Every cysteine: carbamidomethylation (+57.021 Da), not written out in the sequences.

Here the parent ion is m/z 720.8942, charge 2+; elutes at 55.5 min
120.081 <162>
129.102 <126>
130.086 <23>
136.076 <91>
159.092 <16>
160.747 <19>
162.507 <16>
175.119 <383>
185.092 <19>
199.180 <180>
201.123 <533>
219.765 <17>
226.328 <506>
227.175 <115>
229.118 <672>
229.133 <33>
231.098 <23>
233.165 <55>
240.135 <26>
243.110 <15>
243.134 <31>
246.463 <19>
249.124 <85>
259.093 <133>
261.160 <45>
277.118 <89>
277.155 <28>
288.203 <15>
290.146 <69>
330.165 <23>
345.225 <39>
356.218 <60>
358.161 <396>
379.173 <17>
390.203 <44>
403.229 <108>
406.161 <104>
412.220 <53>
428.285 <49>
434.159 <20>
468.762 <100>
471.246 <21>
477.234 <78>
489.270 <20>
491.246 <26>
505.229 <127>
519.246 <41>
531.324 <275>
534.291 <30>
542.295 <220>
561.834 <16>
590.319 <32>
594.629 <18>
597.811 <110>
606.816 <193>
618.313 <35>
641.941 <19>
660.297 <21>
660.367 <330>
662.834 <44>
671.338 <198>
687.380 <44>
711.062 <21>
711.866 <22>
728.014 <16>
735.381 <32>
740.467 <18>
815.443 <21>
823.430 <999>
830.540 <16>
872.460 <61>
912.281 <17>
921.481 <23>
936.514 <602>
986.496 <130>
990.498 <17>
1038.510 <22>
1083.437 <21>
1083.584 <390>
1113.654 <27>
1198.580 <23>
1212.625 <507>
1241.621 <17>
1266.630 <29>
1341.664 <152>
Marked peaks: {"y1 +R": 175.12, "y2 +L": 288.20, "y3 +G": 345.23, "y6 +NVE": 687.38, "y7 +Q": 815.44, "y8 +G": 872.46, "y9 +N": 986.50, "b2 +LI": 227.18, "b3 +E": 356.22, "a2": 199.18}
Possible identities:
1. LIEVNGQNVEGLR - 90%
Molecular formula: C61H105N19O21
Error: +0.4 ppm
Explained intensity: 11%
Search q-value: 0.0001
Organism: Rattus norvegicus
Precursor neutral mass: 1439.774 Da
Order taken from the database: N8-E10
Probable co-eluting peptide: VEEFLYEKLDR (2+), giving b2 229.12, y2 290.15, b3 358.16, y3 403.23, b4 505.23, y4 531.32, b5 618.31, y5 660.37, y6 823.43, y7 936.51, b8 1038.51, y8 1083.58, y9 1212.63, b10 1266.63, y10 1341.66

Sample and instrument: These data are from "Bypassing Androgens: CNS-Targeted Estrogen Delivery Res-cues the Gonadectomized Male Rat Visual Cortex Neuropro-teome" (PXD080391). Material from Rattus norvegicus was analysed. Sample conditions: strain: Brown Norway; material: visual cortex. The peptides result from digestion with trypsin. Measured on Orbitrap Exploris 480.